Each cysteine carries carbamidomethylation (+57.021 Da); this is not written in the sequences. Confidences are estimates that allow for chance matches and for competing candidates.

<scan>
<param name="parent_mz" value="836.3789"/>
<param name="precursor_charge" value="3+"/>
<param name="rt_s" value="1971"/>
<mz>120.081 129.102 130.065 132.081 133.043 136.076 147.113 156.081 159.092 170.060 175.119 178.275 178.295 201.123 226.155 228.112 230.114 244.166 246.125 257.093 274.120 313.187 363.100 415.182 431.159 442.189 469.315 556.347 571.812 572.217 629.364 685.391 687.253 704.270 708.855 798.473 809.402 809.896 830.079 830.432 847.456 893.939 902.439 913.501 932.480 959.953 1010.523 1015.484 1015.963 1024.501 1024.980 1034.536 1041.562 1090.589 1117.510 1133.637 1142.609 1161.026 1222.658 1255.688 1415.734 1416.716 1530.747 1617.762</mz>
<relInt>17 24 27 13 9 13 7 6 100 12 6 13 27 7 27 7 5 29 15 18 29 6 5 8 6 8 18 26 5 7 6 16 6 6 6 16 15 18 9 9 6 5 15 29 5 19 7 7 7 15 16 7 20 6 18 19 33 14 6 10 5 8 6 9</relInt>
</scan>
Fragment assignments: 147.113 (y1+); 244.166 (y2+); 469.315 (y4+); 556.347 (y5+); 685.391 (y6+); 798.473 (y7+); 913.501 (y8+); 1041.562 (y9+); 1142.609 (y10+); 571.812 (y10++); 1255.688 (y11+); 1415.734 (y12+); 1530.747 (y13+); 809.402 (y14++); 902.439 (y15++); 959.953 (y16++); 1117.510 (y18++); 1161.026 (y19++); 274.120 (b2+); 704.270 (b5+); 129.102 (y1-H2O+); 226.155 (y2-H2O+); 1015.963 (y17-NH3++); 442.189 (b3-H2O+); 246.125 (a2+); 230.114 (int(TQ)); 313.187 (int(SPK)); 363.100 (int(SDC)); 431.159 (int(WED)); 133.043 (imm(C(cam))); 159.092 (imm(W))
Ranked matches: {"WSWEDWSDCLTQDLESPKPK": 0.99}
PTMs: only the fixed ones
Matched intensity: 61%
Cleavages seen: 17 of 19
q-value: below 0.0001
Protein: Nuclear cap-binding protein subunit 1 (Ncbp1, Q3UYV9)
Protein's organism: Mus musculus

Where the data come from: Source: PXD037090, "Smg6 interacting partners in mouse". Sample species: Mus musculus. Enzyme: trypsin. These are HCD spectra acquired on LTQ Orbitrap Elite.